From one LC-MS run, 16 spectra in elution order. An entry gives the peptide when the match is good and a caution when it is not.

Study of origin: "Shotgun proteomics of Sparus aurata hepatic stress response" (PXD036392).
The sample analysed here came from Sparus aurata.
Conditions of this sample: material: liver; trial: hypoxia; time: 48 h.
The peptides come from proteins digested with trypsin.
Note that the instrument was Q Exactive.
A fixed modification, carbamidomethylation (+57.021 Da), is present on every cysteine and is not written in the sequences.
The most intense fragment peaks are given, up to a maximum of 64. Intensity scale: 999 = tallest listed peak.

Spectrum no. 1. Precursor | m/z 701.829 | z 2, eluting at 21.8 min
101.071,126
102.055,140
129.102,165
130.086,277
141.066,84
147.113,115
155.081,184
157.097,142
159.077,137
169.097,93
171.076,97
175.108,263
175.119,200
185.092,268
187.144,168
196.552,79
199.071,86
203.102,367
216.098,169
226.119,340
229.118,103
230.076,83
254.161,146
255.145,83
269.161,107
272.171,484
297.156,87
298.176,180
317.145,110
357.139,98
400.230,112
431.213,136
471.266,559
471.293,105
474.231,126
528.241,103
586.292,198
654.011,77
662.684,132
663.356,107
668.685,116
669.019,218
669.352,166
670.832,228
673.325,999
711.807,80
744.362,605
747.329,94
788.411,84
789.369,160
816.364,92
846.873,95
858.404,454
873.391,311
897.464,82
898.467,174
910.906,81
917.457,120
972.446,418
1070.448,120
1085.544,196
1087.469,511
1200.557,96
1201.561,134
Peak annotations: 101.071 is immonium Q; 141.066 is AS-18 internal; 159.077 is AS internal; 175.108 is a2; 175.119 is y1; 185.092 is b2-18; 203.102 is b2; 226.119 is QP internal; 229.118 is LD internal; 230.076 is DN internal; 254.161 is y2-18; 255.145 is y2-17; 272.171 is y2; 297.156 is AQP internal; 298.176 is b3-18; 400.230 is y3; 431.213 is b4; 471.266 is y4; 586.292 is y5; 673.325 is y6; 744.362 is y7; 858.404 is y8; 972.446 is y9; 1070.448 is y10-17; 1087.469 is y10; 1200.557 is y11; 1201.561 is y11 13C
Putative peptide: TTLDNNASDAQPR
How sure: very strong, 99%
Alternative assignments: none close

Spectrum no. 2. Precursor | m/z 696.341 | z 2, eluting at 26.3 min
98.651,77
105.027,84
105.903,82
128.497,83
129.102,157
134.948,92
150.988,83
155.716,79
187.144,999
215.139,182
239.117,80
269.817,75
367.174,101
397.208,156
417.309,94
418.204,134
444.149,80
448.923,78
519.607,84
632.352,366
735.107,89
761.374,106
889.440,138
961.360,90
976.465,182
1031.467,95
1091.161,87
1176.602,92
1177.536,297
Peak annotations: 187.144 is a2; 215.139 is b2; 418.204 is y3; 761.374 is y6; 889.440 is y7; 976.465 is y8; 1177.536 is y10
Putative peptide: TISNSQTELENR
How sure: strong, 90%
Alternative assignments: none close

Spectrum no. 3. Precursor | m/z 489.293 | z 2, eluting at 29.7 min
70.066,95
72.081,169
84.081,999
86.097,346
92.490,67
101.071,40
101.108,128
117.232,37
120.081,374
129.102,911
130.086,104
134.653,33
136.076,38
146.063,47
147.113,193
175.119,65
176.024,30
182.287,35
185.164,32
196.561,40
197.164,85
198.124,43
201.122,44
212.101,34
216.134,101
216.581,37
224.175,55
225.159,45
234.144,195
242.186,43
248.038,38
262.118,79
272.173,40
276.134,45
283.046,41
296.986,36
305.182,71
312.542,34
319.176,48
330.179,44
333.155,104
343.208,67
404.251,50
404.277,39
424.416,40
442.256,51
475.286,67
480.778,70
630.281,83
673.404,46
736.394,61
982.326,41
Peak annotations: 72.081 is immonium V; 84.081 is immonium K-17; 86.097 is immonium L/I; 101.108 is a1; 120.081 is immonium F; 129.102 is y1-18; 130.086 is y1-17; 147.113 is y1; 216.134 is y2-18; 224.175 is b2-18; 225.159 is b2-17; 234.144 is y2; 242.186 is b2; 305.182 is y3; 333.155 is NFA internal; 404.251 is y4; 475.286 is y5; 480.778 is p-17^2+; 673.404 is b6; 736.394 is y7
Putative peptide: KLNFAVASK
How sure: very strong, 99%
Alternative assignments: none close

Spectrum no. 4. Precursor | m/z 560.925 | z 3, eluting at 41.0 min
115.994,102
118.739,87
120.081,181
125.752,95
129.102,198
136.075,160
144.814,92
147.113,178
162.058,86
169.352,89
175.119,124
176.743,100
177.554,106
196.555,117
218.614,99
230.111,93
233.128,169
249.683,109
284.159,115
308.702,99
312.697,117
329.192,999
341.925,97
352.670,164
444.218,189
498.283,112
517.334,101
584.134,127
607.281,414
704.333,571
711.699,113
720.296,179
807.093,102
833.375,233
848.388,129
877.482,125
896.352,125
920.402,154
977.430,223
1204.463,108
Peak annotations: 120.081 is immonium F; 136.075 is immonium Y; 175.119 is y1; 329.192 is y3; 352.670 is y6^2+; 444.218 is y4; 607.281 is y5; 704.333 is y6; 833.375 is b7; 848.388 is y8; 920.402 is b8; 977.430 is b9
Putative peptide: IFRDGEDSGPYDGPR
How sure: very strong, 99%
Alternative assignments: none close

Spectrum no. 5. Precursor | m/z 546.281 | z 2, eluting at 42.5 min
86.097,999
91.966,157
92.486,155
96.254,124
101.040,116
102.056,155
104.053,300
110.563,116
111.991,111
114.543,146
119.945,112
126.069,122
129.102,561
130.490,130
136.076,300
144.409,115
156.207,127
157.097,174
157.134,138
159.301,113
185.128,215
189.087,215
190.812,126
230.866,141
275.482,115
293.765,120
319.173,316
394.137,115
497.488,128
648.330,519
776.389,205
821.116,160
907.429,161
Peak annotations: 86.097 is immonium L/I; 104.053 is immonium M; 157.134 is a2; 185.128 is b2; 319.173 is y3; 648.330 is y6; 776.389 is y7; 907.429 is y8
Putative peptide: IAMQTLDSGR
How sure: strong, 90%
Alternative assignments: none close

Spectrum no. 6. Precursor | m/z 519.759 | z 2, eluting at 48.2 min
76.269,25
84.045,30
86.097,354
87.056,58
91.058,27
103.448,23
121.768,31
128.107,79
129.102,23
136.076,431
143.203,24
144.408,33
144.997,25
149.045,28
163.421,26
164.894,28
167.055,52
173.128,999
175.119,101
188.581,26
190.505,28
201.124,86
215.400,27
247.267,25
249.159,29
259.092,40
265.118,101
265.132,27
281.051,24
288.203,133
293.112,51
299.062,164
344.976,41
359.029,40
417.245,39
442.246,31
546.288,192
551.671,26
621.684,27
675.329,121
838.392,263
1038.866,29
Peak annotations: 84.045 is immonium E-18; 86.097 is immonium L/I; 136.076 is immonium Y; 173.128 is a2; 175.119 is y1; 201.124 is b2; 259.092 is EE internal; 265.118 is YE-28 internal; 265.132 is y4-17^2+; 288.203 is y2; 293.112 is YE internal; 417.245 is y3; 546.288 is y4; 675.329 is y5; 838.392 is y6
Putative peptide: SIYEEELR
How sure: very strong, 99%
Alternative assignments: none close

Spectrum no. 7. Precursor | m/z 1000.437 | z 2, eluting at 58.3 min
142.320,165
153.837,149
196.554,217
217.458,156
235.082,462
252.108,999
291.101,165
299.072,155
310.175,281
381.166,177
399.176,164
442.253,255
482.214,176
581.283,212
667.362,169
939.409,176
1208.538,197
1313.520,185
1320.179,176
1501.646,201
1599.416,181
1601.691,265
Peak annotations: 235.082 is b2-17; 252.108 is b2; 310.175 is y2; 381.166 is b3-18; 399.176 is b3; 482.214 is b4-18; 581.283 is b5-18; 1313.520 is y10-17; 1601.691 is y13
Putative peptide: NHFTVAQNEEFEEDYK
How sure: weak, 60%
Alternative assignments: none close

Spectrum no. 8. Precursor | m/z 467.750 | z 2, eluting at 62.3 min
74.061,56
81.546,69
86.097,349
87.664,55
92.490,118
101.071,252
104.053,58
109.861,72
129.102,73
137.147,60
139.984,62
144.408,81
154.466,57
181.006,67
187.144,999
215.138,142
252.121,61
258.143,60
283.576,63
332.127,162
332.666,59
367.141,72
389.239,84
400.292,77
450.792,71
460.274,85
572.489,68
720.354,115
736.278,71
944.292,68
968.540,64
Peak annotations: 74.061 is a1; 86.097 is immonium L/I; 104.053 is immonium M; 129.102 is y1-18; 187.144 is a2; 215.138 is b2; 258.143 is y2-18; 332.127 is MEA internal; 389.239 is y3; 460.274 is y4; 720.354 is y6
Putative peptide: TLMEALEK
How sure: strong, 90%
Alternative assignments: none close

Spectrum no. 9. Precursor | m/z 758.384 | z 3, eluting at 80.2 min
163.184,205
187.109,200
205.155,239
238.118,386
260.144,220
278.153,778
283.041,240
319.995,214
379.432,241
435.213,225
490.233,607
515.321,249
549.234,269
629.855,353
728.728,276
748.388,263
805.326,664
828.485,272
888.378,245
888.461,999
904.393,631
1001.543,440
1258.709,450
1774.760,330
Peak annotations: 260.144 is y2-18; 278.153 is y2; 490.233 is y4; 805.326 is b7; 888.461 is y8; 904.393 is b8; 1001.543 is y9
Putative peptide: GYEHGNFVGPTIIGNVKPDMK
How sure: strong, 90%
Alternative assignments: none close

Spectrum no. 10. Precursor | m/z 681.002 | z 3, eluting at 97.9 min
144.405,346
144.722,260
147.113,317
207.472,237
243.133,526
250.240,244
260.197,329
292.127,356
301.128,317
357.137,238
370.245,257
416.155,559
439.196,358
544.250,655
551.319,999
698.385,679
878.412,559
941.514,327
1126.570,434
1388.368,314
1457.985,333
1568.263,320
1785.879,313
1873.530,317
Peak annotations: 147.113 is y1; 260.197 is y2; 370.245 is y3-18; 416.155 is DYH internal; 439.196 is FYQ internal; 544.250 is b4; 551.319 is y4; 698.385 is y5; 1126.570 is y9
Putative peptide: KDYHIEEGEELFYQLK
How sure: strong, 90%
Alternative assignments: none close

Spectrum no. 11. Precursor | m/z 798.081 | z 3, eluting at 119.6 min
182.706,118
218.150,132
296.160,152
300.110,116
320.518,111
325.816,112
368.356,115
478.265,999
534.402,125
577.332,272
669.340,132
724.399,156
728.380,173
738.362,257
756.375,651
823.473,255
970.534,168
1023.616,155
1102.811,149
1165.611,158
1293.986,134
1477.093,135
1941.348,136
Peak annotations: 218.150 is y2; 296.160 is PPT internal; 478.265 is y4; 577.332 is y5; 669.340 is b5; 724.399 is y6; 728.380 is a6; 738.362 is b6-18; 756.375 is b6; 823.473 is y7; 970.534 is y8
Putative peptide: RQQQQSPPTLEEFVFVPYAK
How sure: strong, 90%
Alternative assignments: none close

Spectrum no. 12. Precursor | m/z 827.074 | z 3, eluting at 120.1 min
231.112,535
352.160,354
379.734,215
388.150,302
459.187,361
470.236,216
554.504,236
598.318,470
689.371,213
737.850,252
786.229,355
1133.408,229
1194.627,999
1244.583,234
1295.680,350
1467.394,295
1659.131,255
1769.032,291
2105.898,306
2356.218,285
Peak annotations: 388.150 is b3-17; 459.187 is b4-17; 470.236 is y4; 1194.627 is y10; 1295.680 is y11
Putative peptide: QFEAVYGNQFTPCQLLLDHAK
How sure: weak, 60%
Alternative assignments: none close

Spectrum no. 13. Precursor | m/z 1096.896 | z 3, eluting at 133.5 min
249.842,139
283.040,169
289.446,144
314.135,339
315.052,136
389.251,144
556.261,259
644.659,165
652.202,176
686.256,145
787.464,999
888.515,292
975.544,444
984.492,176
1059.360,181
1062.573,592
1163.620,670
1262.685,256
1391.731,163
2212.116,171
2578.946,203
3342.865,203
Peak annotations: 314.135 is PTD internal; 389.251 is y3; 556.261 is PTDLE internal; 787.464 is y7; 888.515 is y8; 975.544 is y9; 984.492 is b10; 1062.573 is y10; 1163.620 is y11; 1262.685 is y12; 1391.731 is y13
Putative peptide: DSLPLTGTQATISDAPTDLEVTSSTPTSITIR
How sure: strong, 90%
Alternative assignments: none close

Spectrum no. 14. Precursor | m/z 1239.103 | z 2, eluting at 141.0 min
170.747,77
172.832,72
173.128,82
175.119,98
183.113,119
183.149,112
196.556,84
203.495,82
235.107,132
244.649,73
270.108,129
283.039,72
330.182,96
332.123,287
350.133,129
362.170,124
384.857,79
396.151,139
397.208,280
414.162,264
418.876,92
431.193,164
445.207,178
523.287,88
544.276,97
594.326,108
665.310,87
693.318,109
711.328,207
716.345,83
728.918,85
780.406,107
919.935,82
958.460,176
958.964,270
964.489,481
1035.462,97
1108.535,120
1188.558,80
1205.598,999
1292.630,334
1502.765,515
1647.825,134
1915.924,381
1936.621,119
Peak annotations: 235.107 is FS internal; 270.108 is PGD internal; 332.123 is DFS-18 internal; 350.133 is DFS internal; 362.170 is b3; 414.162 is PGDGS internal; 431.193 is b4-18; 523.287 is y4; 544.276 is b5-18; 594.326 is y5; 780.406 is y6; 958.460 is y19^2+; 958.964 is y19^2+ 13C; 964.489 is y8; 1108.535 is y10; 1188.558 is y11-17; 1205.598 is y11; 1292.630 is y12; 1502.765 is y14; 1915.924 is y19
Putative peptide: VDFSLPGDGSPLSPGSPSWANYVK
How sure: strong, 90%
Alternative assignments: none close

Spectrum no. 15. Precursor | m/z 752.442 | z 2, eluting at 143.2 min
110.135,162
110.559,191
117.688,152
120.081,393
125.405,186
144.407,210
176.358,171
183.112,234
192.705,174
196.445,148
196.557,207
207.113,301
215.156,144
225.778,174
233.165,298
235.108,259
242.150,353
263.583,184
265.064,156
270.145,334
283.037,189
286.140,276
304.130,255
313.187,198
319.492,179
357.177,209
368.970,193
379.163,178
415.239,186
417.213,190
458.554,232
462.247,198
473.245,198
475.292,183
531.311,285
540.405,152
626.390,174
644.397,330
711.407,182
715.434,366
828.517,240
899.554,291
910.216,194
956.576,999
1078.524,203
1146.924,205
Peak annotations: 120.081 is immonium F; 183.112 is b2-18; 242.150 is IGA internal; 270.145 is b3-18; 286.140 is IGD internal; 313.187 is GAIA internal; 357.177 is AIGD internal; 417.213 is b4-18; 531.311 is y5; 626.390 is y6-18; 644.397 is y6; 715.434 is y7; 828.517 is y8; 899.554 is y9; 956.576 is y10
Putative peptide: LSSFIGAIAIGDLVK
How sure: strong, 90%
Alternative assignments: none close

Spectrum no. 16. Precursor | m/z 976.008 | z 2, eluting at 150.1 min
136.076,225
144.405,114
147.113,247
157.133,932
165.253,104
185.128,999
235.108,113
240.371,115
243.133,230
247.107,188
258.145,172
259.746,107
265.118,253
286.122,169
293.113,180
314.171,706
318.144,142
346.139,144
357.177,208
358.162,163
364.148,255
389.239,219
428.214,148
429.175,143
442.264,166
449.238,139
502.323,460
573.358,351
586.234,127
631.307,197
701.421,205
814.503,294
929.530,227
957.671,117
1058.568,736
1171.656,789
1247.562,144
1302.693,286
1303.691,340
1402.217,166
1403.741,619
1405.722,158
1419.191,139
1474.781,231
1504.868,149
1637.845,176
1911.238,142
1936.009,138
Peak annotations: 136.076 is immonium Y; 147.113 is y1; 157.133 is a2; 185.128 is b2; 235.108 is YA internal; 243.133 is IE internal; 258.145 is y2-18; 265.118 is EY-28 internal; 293.113 is EY internal; 314.171 is b3; 346.139 is EYA-18 internal; 357.177 is DLQ internal; 358.162 is IED internal; 364.148 is EYA internal; 389.239 is y3; 428.214 is DLQA internal; 502.323 is y4; 573.358 is y5; 631.307 is b6-18; 701.421 is y6; 814.503 is y7; 929.530 is y8; 1058.568 is y9; 1171.656 is y10; 1302.693 is y11; 1303.691 is y11 13C; 1403.741 is y12; 1474.781 is y13; 1637.845 is y14
Putative peptide: AIEYATMIEDLQALLEK
How sure: very strong, 99%
Alternative assignments: none close